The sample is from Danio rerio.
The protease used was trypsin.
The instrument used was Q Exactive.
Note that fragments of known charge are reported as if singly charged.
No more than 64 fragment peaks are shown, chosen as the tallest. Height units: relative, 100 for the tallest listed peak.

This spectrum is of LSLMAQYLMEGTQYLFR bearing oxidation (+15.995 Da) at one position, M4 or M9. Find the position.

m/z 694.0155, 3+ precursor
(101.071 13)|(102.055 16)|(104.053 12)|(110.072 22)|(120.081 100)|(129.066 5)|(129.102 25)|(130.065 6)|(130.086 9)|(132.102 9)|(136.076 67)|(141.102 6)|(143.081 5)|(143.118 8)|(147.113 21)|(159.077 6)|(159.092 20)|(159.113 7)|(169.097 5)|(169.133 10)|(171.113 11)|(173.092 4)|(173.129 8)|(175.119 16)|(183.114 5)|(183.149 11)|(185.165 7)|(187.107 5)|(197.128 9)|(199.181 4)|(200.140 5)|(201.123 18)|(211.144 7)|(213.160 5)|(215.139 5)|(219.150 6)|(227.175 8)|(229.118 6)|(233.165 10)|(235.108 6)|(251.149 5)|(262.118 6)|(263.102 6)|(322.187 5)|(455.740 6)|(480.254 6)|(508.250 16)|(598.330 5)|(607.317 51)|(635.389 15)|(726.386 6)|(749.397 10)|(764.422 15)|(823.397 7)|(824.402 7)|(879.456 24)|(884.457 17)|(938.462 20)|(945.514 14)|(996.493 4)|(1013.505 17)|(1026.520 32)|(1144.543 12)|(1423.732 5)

Compatible with b7 at 823.397 and y9 at 1144.543: M4. Not compatible: M9. The modification resides on M4; written in full, LSLM[Oxidation]AQYLMEGTQYLFR.

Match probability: 0.98
Ions assigned:
- 175.12: y1 +R
- 322.19: y2 +F
- 598.33: y4 +YL
- 726.39: y5 +Q
- 884.46: y7 +GT
- 1013.51: y8 +E
- 1144.54: y9 +M
- 201.12: b2 +LS
- 823.40: b7
- 996.49: y8-NH3
- 183.11: b2-H2O
- 173.13: a2
- 101.07: immonium Q
- 102.06: immonium E
- 104.05: immonium M
- 120.08: immonium F
- 136.08: immonium Y
- 824.40: b7 isotope